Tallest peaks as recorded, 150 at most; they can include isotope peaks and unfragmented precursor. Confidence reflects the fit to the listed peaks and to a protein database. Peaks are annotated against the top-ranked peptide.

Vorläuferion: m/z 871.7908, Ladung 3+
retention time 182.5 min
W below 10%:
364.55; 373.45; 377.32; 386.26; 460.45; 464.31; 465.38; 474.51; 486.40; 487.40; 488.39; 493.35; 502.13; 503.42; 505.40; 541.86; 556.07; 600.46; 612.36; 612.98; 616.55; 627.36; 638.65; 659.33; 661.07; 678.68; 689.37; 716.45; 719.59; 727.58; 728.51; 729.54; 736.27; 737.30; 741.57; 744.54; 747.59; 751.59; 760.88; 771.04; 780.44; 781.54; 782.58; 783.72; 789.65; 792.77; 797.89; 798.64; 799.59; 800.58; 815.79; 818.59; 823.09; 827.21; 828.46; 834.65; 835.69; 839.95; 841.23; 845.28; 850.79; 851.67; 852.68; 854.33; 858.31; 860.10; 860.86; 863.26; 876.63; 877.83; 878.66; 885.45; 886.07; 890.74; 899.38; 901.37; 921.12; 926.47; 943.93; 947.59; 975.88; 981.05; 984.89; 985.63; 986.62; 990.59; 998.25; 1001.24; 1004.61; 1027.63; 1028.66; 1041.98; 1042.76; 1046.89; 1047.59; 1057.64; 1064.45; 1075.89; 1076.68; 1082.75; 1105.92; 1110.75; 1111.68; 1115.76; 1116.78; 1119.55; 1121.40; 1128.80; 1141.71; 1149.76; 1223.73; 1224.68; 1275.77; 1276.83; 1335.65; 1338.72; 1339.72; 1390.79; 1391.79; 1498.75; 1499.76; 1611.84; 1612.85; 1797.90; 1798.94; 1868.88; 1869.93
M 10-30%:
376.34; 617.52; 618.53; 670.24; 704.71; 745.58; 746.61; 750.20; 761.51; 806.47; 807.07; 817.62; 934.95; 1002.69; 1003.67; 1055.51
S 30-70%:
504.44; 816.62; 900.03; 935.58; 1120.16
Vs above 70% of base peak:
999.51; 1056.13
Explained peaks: 376.34 is y1; 504.44 is y2; 617.52 is y3; 745.58 is y4; 816.62 is y5; 1002.69 is y6; 502.13 is y6²⁺; 464.31 is b2; 474.51 is b6²⁺; 556.07 is b7²⁺; 1223.73 is b8; 1338.72 is b9; 670.24 is b9²⁺; 750.20 is b10²⁺; 1611.84 is b11; 806.47 is b11²⁺; 899.38 is b12²⁺; 934.95 is b13²⁺; 1055.51 is b15²⁺; 1119.55 is b16²⁺; 486.40 is y2-H2O; 487.40 is y2-NH3; 728.51 is y4-NH3; 799.59 is y5-NH3; 985.63 is y6-NH3; 377.32 is y1 iso1; 465.38 is b2 iso1; 488.39 is y2-NH3 iso1; 505.40 is y2 iso1; 618.53 is y3 iso1; 729.54 is y4-NH3 iso1; 746.61 is y4 iso1; 800.58 is y5-NH3 iso1; 817.62 is y5 iso1; 986.62 is y6-NH3 iso1; 1003.67 is y6 iso1; 1224.68 is b8 iso1; 1339.72 is b9 iso1
Leading candidate: (+229.16)-PHPQEEYLDC(+57.02)LWAQIQK(+229.16), 99%
Monoisotopic mass: 2612.3463 Da | Precursor mass error: +1.6 ppm | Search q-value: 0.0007 | Protein's organism: Homo sapiens | Measured neutral mass: 2612.351 Da | Order taken from the database: P1-H2, P3-E6

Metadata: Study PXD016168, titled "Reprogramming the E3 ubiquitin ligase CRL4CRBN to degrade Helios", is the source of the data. Organism: Homo sapiens. Conditions of this sample: run type: fraction series; strain: Jurkat; material: cells; health: T-cell acute lymphoblastic leukemia cell line; time: 4 hours; tmt channels: vehicle (DMSO) x3, ALV1 1 µM, ALV2 1 µM; fraction: 15. The digest was prepared with trypsin. Spectra were recorded on Orbitrap Fusion Lumos using CID fragmentation. The fragment scans are low resolution (about ±0.5 m/z).